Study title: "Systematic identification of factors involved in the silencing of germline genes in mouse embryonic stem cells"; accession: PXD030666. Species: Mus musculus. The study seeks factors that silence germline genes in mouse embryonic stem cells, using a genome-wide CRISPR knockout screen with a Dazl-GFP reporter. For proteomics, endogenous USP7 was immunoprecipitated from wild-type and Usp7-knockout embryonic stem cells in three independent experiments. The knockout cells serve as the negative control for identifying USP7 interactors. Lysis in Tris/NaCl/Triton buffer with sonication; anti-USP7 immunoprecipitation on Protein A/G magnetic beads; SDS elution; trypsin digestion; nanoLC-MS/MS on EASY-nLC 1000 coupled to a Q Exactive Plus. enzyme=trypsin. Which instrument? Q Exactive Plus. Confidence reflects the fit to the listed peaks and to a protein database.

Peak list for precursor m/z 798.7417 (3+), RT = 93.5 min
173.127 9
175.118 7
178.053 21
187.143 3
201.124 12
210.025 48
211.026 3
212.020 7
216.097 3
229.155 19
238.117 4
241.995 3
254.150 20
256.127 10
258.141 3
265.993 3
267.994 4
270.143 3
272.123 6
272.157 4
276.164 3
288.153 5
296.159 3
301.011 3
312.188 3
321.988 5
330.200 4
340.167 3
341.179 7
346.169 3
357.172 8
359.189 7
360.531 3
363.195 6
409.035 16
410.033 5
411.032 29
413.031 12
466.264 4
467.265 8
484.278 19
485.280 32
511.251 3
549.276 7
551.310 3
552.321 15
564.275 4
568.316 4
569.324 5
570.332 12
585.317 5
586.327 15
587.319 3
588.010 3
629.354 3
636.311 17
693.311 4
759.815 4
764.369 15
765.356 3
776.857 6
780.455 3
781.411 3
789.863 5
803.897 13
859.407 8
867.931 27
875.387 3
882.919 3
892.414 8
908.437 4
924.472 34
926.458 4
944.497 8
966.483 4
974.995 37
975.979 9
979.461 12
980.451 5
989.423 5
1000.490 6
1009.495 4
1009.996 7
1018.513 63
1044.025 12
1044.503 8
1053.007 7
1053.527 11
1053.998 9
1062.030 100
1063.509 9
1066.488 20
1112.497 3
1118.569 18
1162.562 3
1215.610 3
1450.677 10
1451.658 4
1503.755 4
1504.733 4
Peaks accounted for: [(175.118, "y1"), (276.164, "y2"), (363.195, "y3"), (549.276, "y4"), (636.311, "y5"), (764.369, "y6"), (892.414, "y7"), (979.461, "y8"), (1066.488, "y9"), (1450.677, "y13"), (803.897, "y14++"), (867.931, "y15++"), (924.472, "y16++"), (974.995, "y17++"), (1018.513, "y18++"), (1062.030, "y19++"), (1118.569, "y20++"), (272.157, "b3"), (359.189, "b4"), (1215.610, "b12"), (346.169, "y3-NH3"), (875.387, "y7-NH3"), (1162.562, "y10-NH3"), (859.407, "y15-NH3++"), (966.483, "y17-NH3++"), (1009.495, "y18-H2O++"), (1009.996, "y18-NH3++"), (1053.007, "y19-H2O++"), (1053.527, "y19-NH3++"), (254.150, "b3-H2O"), (341.179, "b4-H2O"), (173.127, "internal SL-CO"), (201.124, "internal SL"), (216.097, "internal SQ"), (270.143, "internal SLS-H2O"), (272.123, "internal PSS"), (288.153, "internal SLS")]
What it could be:
- ASLSSTLQRPSSLSSQQSWSTR (99%)
Modified residues: none
Molecular formula: C99H164N32O37
Theoretical neutral mass: 2393.1935 Da
Mass error: +4.1 ppm
Intensity explained: 52%
Backbone bonds with an ion: 18 of 21
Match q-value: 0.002
Measured neutral mass: 2393.203 Da
Termini: one end was not made by the enzyme
Stretches of unproven order: A1-S2, P10-S12